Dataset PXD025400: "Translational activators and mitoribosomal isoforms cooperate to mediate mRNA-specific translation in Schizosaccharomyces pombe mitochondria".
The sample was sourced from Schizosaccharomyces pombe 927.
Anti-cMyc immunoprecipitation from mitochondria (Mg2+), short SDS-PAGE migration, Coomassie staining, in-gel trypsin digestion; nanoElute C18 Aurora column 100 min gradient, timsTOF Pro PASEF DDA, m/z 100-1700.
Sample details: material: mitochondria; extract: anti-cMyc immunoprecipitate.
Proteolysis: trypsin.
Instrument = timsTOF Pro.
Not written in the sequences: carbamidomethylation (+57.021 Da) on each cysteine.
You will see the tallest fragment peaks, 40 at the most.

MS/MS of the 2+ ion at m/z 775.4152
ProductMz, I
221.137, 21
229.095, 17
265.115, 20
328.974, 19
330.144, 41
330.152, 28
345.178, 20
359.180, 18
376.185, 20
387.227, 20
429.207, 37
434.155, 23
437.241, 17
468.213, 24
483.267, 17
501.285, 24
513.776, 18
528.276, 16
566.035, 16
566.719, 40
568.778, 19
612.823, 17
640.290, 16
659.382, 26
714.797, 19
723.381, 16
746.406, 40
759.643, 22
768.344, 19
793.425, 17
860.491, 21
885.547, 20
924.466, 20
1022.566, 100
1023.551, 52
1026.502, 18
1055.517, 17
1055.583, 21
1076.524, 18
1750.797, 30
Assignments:
  659.382 y6
  746.406 y7 +S
  1022.566 y9 +YI
  429.207 b4
  528.276 b5 +V
  330.144 internal TNN
Assignment: VTNNVYISDIIGNK - 90%
PTMs: none | Elemental formula: C68H112N18O23 | Calculated mass: 1548.8148 Da | Precursor mass error: +0.7 ppm | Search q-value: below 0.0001 | Protein's organism: Schizosaccharomyces pombe | Observed mass: 1548.816 Da | Residues the ladder does not order: V1-N4, Y6-I7, D9-K14